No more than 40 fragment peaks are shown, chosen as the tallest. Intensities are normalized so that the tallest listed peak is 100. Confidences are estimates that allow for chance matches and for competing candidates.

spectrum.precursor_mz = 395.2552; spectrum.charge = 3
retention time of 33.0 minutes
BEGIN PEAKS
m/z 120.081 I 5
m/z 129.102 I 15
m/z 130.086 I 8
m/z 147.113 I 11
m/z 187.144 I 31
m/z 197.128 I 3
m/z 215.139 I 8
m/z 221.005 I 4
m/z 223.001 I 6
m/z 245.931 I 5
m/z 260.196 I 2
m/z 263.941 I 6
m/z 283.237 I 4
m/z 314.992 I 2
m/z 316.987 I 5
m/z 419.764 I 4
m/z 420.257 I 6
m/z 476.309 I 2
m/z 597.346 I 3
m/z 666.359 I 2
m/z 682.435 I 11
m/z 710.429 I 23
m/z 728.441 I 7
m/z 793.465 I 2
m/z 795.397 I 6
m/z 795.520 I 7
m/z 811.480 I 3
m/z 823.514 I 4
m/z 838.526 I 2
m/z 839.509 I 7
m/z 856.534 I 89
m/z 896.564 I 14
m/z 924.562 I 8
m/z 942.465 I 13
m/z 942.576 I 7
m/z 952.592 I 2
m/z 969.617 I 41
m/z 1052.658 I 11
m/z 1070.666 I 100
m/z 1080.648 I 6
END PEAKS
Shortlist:
1. ITIPRKAGSLK [99%]
PTMs: none
Elemental formula: C53H98N16O14
Precursor mass error: -0.9 ppm
Backbone bonds with an ion: 5 of 10
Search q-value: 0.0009
Observed mass: 1182.744 Da
Matched peaks:
BEGIN PEAKS
m/z 120.081 I 5 ann unknown
m/z 129.102 I 15 ann y1-H2O
m/z 130.086 I 8 ann y1-NH3
m/z 147.113 I 11 ann y1
m/z 187.144 I 31 ann a2
m/z 197.128 I 3 ann b2-H2O
m/z 215.139 I 8 ann b2
m/z 221.005 I 4 ann unknown
m/z 223.001 I 6 ann unknown
m/z 245.931 I 5 ann unknown
m/z 260.196 I 2 ann y2
m/z 263.941 I 6 ann unknown
m/z 283.237 I 4 ann unknown
m/z 314.992 I 2 ann unknown
m/z 316.987 I 5 ann unknown
m/z 419.764 I 4 ann y8-H2O++
m/z 420.257 I 6 ann y8-NH3++
m/z 476.309 I 2 ann y9-H2O++
m/z 597.346 I 3 ann PRKAGS internal
m/z 666.359 I 2 ann unknown
m/z 682.435 I 11 ann unknown
m/z 710.429 I 23 ann unknown
m/z 728.441 I 7 ann unknown
m/z 793.465 I 2 ann unknown
m/z 795.397 I 6 ann unknown
m/z 795.520 I 7 ann unknown
m/z 811.480 I 3 ann unknown
m/z 823.514 I 4 ann unknown
m/z 838.526 I 2 ann y8-H2O
m/z 839.509 I 7 ann y8-NH3
m/z 856.534 I 89 ann y8
m/z 896.564 I 14 ann a9
m/z 924.562 I 8 ann b9
m/z 942.465 I 13 ann unknown
m/z 942.576 I 7 ann unknown
m/z 952.592 I 2 ann y9-NH3
m/z 969.617 I 41 ann y9
m/z 1052.658 I 11 ann y10-H2O
m/z 1070.666 I 100 ann y10
m/z 1080.648 I 6 ann unknown
END PEAKS

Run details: The sample comes from Homo sapiens. Conditions of this sample: strain: Jurkat; material: cells; health: T-cell acute lymphoblastic leukemia; treatment: lysis with Triton X-100; dose: 0.113% (w/v); detergent concentration: high relative to critical micelle concentration; extract: HLA class I immunoprecipitation (W6/32); fraction: pooled odd fractions. Data were acquired on peptides that had not been treated with a protease. The measurements were made on Orbitrap Fusion Lumos.